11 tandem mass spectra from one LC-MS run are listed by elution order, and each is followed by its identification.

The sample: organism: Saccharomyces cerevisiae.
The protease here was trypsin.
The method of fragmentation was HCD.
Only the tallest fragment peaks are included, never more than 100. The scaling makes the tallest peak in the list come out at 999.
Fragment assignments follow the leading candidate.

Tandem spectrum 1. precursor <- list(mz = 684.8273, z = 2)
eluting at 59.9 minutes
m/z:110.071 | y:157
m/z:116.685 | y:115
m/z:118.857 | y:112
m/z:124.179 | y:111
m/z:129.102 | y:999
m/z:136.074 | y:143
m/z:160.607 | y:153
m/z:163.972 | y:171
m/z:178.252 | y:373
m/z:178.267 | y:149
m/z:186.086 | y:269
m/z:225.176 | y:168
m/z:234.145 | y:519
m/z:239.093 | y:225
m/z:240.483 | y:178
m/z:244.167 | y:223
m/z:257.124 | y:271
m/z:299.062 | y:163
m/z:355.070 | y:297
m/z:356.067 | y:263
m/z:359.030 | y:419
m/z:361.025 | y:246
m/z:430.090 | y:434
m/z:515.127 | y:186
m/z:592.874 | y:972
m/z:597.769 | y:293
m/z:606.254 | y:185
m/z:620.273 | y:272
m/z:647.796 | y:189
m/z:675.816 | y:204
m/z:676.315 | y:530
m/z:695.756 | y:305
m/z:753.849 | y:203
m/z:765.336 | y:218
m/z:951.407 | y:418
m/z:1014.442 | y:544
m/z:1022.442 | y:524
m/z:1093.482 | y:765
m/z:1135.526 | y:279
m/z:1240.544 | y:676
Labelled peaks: 129.102 -> y1-18 | 1093.482 -> y10 | 1240.544 -> y11 | 676.315 -> precursor-17^2 | 1022.442 -> y9 | 234.145 -> y2 | 951.407 -> y8 | 765.336 -> y6 | 675.816 -> precursor-18^2
Possible identities:
1. KFAAGELC[+71.0371]EDSK - highly likely

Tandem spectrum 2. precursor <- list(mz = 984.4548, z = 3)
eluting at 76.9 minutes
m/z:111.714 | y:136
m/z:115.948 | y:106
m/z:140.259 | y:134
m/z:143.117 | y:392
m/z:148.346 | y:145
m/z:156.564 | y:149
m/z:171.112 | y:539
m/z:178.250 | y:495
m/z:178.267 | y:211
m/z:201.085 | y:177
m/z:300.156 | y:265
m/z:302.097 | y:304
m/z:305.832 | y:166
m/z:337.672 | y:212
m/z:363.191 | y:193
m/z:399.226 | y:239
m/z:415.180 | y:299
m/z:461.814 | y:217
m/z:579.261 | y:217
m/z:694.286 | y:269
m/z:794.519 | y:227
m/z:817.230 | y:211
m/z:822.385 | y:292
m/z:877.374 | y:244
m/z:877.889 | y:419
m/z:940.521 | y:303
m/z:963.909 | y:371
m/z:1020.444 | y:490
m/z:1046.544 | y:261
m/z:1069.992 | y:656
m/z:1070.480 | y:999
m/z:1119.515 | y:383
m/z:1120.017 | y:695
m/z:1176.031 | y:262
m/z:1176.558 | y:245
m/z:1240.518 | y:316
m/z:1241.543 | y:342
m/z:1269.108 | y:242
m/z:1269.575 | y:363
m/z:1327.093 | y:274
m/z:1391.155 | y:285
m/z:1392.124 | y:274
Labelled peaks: 1120.017 -> y20^2 isotope | 1069.992 -> y19^2 | 171.112 -> b2 | 1020.444 -> y18^2 | 143.117 -> a2 | 1119.515 -> y20^2 | 963.909 -> y17^2 | 1240.518 -> y11 | 302.097 -> int EDG | 415.180 -> b4 | 822.385 -> y7 | 694.286 -> y6 | 300.156 -> b3 | 1269.108 -> y23^2 | 399.226 -> int GELV | 579.261 -> y5 | 363.191 -> y3
Possible identities:
1. VAEDGELVVLAEEDNKSSEDKDTDESK - highly likely

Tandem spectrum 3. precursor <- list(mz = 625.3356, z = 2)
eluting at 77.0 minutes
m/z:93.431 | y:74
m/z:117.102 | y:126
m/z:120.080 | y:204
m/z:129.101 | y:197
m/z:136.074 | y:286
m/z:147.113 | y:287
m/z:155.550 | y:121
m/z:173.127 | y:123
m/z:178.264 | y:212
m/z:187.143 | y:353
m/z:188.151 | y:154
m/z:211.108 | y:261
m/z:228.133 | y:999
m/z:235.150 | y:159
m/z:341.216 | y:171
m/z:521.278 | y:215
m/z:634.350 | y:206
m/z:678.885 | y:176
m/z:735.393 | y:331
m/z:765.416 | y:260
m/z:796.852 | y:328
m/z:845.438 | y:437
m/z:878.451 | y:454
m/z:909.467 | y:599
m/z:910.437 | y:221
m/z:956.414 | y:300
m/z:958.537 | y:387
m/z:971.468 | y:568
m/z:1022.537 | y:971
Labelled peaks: 228.133 -> b2 | 1022.537 -> y8 | 909.467 -> y7 | 958.537 -> y8-64 | 735.393 -> y6 | 147.113 -> y1 | 211.108 -> b2-17 | 521.278 -> y4 | 634.350 -> y5 | 129.101 -> y1-18 | 341.216 -> b3
Possible identities:
1. VQLC[+71.0371]TLM[+15.9949]NIK - highly likely

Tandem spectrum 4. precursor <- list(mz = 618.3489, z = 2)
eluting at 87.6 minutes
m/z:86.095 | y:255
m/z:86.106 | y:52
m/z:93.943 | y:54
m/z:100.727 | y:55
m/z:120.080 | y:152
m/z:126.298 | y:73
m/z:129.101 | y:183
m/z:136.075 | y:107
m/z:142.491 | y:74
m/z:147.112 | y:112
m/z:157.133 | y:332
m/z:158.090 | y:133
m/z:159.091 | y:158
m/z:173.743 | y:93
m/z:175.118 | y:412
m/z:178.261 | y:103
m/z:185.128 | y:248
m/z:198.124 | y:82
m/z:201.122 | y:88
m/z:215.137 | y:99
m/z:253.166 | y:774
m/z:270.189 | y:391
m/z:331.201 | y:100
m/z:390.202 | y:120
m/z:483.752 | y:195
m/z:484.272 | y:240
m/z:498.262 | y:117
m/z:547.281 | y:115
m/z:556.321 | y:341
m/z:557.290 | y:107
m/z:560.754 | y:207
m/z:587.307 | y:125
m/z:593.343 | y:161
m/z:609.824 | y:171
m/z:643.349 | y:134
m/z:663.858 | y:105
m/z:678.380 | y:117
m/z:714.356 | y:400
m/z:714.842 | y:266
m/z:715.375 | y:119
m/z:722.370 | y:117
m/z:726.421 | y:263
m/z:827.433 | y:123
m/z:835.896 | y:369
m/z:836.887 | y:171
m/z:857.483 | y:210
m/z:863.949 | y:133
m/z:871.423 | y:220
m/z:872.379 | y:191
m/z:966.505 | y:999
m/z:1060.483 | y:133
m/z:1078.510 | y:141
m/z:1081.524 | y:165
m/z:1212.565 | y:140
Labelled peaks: 966.505 -> y8 | 253.166 -> b2-17 | 175.118 -> y1 | 270.189 -> b2 | 86.095 -> immonium L/I | 483.752 -> y8^2 | 609.824 -> precursor-17^2 | 593.343 -> y5 | 120.080 -> immonium F | 643.349 -> b5 | 158.090 -> y1-17 | 390.202 -> int FEI | 722.370 -> y6
Possible identities:
1. LRPFEIASFR - highly likely

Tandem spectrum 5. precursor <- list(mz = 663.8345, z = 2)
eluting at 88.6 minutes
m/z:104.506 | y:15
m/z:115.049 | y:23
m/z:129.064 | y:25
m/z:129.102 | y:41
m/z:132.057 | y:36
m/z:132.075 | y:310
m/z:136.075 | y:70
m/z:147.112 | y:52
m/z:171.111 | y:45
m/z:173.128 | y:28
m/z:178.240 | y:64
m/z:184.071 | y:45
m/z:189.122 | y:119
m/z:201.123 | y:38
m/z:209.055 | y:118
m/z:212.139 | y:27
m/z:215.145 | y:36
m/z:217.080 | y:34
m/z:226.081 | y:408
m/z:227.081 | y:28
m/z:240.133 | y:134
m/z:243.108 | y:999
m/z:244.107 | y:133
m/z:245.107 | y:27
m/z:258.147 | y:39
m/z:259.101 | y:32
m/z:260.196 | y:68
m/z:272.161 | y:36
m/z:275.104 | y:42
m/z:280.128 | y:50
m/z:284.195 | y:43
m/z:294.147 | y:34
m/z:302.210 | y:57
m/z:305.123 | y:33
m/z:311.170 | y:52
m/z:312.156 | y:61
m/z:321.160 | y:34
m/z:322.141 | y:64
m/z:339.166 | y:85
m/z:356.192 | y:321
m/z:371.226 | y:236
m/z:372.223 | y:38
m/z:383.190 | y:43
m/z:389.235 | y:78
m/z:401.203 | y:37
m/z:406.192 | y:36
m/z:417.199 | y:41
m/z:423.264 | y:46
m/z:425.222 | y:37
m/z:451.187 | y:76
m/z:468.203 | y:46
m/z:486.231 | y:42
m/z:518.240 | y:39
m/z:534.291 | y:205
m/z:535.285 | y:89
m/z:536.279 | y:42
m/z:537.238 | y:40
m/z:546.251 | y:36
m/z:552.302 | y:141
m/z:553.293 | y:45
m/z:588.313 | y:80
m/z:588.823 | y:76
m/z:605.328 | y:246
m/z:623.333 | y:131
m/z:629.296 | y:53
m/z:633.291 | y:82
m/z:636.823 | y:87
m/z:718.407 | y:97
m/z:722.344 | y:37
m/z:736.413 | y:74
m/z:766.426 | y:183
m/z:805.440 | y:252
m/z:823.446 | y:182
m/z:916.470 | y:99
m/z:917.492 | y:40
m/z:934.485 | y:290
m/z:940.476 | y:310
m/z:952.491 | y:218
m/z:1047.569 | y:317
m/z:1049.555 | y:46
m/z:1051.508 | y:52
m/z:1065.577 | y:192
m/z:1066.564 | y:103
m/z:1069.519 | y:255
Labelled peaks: 940.476 -> y7 | 1069.519 -> y8 | 534.291 -> y4-18 | 766.426 -> y6 | 552.302 -> y4 | 240.133 -> b3-18 | 535.285 -> y4-17 | 136.075 -> immonium Y | 260.196 -> y2 | 1051.508 -> y8-18 | 147.112 -> y1 | 423.264 -> y3 | 129.102 -> y1-18 | 258.147 -> b3
Possible identities:
1. GSIEC[+71.0371]TIEYLK - highly likely

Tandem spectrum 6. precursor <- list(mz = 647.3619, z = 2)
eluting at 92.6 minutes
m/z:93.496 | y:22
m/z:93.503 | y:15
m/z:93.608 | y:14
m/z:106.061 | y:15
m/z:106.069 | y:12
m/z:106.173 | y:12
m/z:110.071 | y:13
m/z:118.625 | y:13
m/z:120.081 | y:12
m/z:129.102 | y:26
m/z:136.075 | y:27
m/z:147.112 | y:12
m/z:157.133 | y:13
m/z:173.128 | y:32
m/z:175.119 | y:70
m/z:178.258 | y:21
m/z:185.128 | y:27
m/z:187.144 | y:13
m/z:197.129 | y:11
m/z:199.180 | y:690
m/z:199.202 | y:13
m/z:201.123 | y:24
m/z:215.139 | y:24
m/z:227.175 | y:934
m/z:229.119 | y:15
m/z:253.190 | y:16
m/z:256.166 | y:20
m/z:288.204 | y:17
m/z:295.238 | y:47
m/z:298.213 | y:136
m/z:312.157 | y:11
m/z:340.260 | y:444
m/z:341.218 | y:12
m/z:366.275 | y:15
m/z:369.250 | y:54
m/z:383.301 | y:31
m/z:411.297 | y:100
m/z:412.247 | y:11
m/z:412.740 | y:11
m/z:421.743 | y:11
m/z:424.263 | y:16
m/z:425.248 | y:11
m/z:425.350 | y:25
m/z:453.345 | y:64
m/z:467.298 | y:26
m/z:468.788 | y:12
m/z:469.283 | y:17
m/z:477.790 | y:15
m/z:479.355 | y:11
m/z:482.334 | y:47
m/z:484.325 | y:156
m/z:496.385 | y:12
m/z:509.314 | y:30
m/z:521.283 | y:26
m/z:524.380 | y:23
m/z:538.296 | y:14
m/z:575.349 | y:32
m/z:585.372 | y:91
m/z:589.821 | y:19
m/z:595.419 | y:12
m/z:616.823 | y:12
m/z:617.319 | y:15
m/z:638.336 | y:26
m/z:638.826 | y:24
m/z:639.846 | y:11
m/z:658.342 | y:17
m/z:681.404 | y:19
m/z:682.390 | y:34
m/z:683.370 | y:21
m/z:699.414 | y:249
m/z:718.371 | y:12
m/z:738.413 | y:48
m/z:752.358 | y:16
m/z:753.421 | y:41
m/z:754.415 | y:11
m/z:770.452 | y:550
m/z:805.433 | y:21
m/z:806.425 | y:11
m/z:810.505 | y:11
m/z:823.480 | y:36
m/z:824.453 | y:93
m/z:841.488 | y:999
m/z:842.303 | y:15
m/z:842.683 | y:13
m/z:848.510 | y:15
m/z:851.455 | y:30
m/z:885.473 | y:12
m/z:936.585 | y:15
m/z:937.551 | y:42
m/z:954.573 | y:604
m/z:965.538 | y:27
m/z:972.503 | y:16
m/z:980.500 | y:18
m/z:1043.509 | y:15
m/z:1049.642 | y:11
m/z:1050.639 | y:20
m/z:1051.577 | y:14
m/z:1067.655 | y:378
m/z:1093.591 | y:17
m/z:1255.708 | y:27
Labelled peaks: 175.119 -> y1 | 738.413 -> y6 | 575.349 -> y5 | 173.128 -> a2 | 136.075 -> immonium Y | 965.538 -> y8 | 201.123 -> b2 | 1093.591 -> y9 | 288.204 -> y2 | 538.296 -> b5-18 | 312.157 -> b3-17
Possible identities:
1. SLQNLYSISLR - highly likely

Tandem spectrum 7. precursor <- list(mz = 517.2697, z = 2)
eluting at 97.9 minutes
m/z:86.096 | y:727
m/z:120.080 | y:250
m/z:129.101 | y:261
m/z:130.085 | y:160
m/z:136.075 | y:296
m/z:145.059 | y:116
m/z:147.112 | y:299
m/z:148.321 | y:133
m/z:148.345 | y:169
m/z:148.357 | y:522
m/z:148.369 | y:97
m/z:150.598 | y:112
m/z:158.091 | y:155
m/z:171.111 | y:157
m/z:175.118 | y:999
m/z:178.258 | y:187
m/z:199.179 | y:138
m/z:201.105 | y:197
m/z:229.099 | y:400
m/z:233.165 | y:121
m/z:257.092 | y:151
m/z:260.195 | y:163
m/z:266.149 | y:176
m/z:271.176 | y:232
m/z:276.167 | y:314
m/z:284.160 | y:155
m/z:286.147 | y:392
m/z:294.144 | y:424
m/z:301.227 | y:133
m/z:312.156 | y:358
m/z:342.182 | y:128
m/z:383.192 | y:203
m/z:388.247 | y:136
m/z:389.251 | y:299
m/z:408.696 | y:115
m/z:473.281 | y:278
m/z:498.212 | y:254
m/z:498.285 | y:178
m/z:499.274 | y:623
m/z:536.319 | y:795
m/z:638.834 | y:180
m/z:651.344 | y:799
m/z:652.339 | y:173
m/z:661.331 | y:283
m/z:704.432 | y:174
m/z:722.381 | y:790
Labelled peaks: 175.118 -> y1 | 651.344 -> y5 | 536.319 -> y4 | 722.381 -> y6 | 86.096 -> immonium L/I | 294.144 -> b3-18 | 312.156 -> b3 | 276.167 -> y2 | 389.251 -> y3 | 498.212 -> b5 | 120.080 -> immonium F | 383.192 -> b4 | 171.111 -> int VA | 158.091 -> y1-17 | 284.160 -> a3
Possible identities:
1. [Gln->pyro-Glu]-QTVADFITR - almost certain

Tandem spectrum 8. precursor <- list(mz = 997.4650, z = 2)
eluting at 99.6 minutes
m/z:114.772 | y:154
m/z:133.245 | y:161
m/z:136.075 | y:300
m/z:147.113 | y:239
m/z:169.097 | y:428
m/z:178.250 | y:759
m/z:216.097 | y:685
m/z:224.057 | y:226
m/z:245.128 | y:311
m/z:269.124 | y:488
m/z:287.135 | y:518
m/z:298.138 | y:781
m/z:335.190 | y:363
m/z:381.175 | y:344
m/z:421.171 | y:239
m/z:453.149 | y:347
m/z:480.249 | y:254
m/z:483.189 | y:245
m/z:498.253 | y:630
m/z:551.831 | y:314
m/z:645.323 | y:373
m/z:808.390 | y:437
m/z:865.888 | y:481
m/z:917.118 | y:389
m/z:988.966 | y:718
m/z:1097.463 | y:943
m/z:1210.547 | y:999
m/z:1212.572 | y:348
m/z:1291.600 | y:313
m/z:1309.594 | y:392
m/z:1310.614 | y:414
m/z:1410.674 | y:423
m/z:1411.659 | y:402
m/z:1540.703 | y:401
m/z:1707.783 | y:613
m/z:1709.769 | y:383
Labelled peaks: 1210.547 -> y9 | 1097.463 -> y8 | 298.138 -> int PAE | 988.966 -> precursor-17^2 | 216.097 -> b2 | 498.253 -> y4 | 1707.783 -> y14 | 287.135 -> b3 | 269.124 -> b3-18 | 808.390 -> y6 | 169.097 -> int AP | 1410.674 -> y11 | 1309.594 -> y10 | 645.323 -> y5 | 335.190 -> y3 | 1291.600 -> y10-18 | 136.075 -> immonium Y | 480.249 -> y4-18 | 147.113 -> y1
Possible identities:
1. QSAPAETVIC[+71.0371]DYFYTSK - highly likely

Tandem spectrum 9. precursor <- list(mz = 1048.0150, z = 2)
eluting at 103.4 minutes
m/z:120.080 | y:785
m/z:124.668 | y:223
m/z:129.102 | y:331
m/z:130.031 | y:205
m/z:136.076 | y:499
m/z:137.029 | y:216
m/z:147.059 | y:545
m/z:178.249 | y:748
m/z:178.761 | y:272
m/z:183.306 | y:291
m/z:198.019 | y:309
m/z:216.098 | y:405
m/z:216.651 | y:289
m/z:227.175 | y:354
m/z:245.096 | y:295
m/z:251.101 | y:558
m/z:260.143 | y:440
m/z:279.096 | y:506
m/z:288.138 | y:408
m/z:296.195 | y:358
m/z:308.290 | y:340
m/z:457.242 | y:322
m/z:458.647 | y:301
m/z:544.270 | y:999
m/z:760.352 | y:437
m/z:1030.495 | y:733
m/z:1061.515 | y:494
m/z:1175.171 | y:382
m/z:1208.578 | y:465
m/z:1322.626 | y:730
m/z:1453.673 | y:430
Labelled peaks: 544.270 -> y5 | 120.080 -> immonium F | 1322.626 -> y12 | 1061.515 -> y10 | 1208.578 -> y11 | 760.352 -> y7 | 1453.673 -> y13 | 227.175 -> b2 | 129.102 -> y1-18
Possible identities:
1. LLC[+71.0371]LQMNFSTLTDGPNEK - highly likely

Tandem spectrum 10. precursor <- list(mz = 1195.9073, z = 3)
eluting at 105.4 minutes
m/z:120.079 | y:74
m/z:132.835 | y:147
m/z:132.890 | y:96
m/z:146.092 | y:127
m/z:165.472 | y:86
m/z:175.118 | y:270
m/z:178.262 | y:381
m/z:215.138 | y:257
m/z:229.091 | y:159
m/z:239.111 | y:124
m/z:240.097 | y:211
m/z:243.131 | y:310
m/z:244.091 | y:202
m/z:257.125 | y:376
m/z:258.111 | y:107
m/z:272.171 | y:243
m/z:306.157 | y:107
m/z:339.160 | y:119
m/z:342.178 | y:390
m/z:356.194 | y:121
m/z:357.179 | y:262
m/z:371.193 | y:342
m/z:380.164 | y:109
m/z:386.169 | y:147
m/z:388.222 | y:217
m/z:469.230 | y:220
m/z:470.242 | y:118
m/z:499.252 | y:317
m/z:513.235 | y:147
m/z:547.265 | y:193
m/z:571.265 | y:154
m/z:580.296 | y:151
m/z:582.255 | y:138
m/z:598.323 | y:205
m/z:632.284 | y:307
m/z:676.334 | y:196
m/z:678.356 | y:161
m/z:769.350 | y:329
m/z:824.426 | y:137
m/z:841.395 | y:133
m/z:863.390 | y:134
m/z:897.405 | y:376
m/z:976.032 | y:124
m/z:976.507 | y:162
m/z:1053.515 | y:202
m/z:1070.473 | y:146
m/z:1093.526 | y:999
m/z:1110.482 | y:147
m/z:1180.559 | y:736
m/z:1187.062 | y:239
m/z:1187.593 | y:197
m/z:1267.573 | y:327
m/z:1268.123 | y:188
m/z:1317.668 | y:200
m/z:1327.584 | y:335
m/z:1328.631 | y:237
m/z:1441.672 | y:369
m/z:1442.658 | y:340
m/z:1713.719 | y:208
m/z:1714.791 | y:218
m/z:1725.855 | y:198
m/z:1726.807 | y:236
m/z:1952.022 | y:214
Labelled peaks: 1093.526 -> y8 | 1180.559 -> y9 | 342.178 -> int QVN | 897.405 -> y6 | 1441.672 -> y11 | 371.193 -> b3 | 769.350 -> y5 | 499.252 -> b4 | 243.131 -> b2 | 632.284 -> y4 | 175.118 -> y1 | 357.179 -> int NEL | 215.138 -> a2 | 469.230 -> y3 | 598.323 -> b5 | 547.265 -> y8^2 | 386.169 -> int EQQ | 841.395 -> b7 | 356.194 -> int QQV | 306.157 -> y2 | 120.079 -> immonium F
Possible identities:
1. LEQQVNELVNSINSEYGNLNFSPVQHYYMR - highly likely

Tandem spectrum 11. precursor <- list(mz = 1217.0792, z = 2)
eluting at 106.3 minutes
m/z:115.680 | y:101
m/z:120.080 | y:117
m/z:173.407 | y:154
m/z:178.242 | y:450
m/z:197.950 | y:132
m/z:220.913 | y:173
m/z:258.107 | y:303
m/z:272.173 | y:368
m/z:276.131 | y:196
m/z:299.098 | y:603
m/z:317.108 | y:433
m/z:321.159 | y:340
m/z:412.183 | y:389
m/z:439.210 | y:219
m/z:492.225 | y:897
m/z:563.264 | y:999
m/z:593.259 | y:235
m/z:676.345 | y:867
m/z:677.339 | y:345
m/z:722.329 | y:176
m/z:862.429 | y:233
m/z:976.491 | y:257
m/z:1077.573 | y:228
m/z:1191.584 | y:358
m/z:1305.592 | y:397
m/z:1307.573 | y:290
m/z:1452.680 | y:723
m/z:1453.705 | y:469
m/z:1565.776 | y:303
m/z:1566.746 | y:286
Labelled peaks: 563.264 -> y5 | 492.225 -> y4 | 676.345 -> y6 | 1452.680 -> y13 | 299.098 -> b3-18 | 317.108 -> b3 | 412.183 -> b4-18 | 1191.584 -> y11 | 321.159 -> y2 | 1565.776 -> y14 | 976.491 -> y9 | 593.259 -> b5 | 862.429 -> y8 | 120.080 -> immonium F
Possible identities:
1. DNSLYFQLFNNTNSVLAGNC[+71.0371]K - highly likely